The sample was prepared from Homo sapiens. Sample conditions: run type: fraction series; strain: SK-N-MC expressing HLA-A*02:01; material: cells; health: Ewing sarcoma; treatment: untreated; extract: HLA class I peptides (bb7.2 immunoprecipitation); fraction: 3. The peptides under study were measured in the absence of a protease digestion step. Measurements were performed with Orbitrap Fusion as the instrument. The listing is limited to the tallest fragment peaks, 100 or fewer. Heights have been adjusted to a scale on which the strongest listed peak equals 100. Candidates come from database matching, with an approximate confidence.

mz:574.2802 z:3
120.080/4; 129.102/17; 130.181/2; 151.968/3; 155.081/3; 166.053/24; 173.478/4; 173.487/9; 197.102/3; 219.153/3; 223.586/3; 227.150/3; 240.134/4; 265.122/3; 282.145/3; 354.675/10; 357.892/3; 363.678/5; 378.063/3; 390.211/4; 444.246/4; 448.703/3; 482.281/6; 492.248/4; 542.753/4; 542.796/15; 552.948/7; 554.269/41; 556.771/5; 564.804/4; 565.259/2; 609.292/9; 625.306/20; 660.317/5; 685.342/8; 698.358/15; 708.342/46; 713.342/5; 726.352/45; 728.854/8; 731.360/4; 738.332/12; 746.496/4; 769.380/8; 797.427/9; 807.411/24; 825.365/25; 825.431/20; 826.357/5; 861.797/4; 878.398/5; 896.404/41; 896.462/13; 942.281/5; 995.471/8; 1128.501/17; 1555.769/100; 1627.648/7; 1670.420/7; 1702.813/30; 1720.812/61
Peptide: RGPAGDATVASEKESVM[Oxidation]
Certainty: near certain
Competing matches: none in contention
Mods: oxidation on M17; Calculated monoisotopic mass: 1719.8098 Da; Precursor mass error: +5.2 ppm; Matched intensity: 72%; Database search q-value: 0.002; From protein: Neutral amino acid transporter B(0) (SLC1A5, Q15758); Position in protein: 525-541; Residues the ladder does not order: R1-D6, K13-E14
Interpreted peaks:
| m/z | ion |
|---|---|
| 155.081 | internal GP |
| 166.053 | y1 |
| 197.102 | b2-NH3 |
| 265.122 | y2 |
| 354.675 | b8-H2O 2+ |
| 363.678 | b8 2+ |
| 444.246 | internal KESV |
| 448.703 | y8 2+ |
| 492.248 | b11 2+ |
| 552.948 | p-CH4SO 3+ |
| 554.269 | b6 |
| 556.771 | b12 2+ |
| 609.292 | y5 |
| 625.306 | b7 |
| 685.342 | b14 2+ |
| 698.358 | a8 |
| 708.342 | b8-H2O |
| 726.352 | b8 |
| 728.854 | b15 2+ |
| 738.332 | y6 |
| 769.380 | b16-H2O 2+ |
| 807.411 | b9-H2O |
| 825.365 | y7 |
| 878.398 | y8-H2O |
| 896.404 | y8 |
| 896.462 | b10 |
| 995.471 | y9 |
| 1555.769 | b16 |
| 1720.812 | p |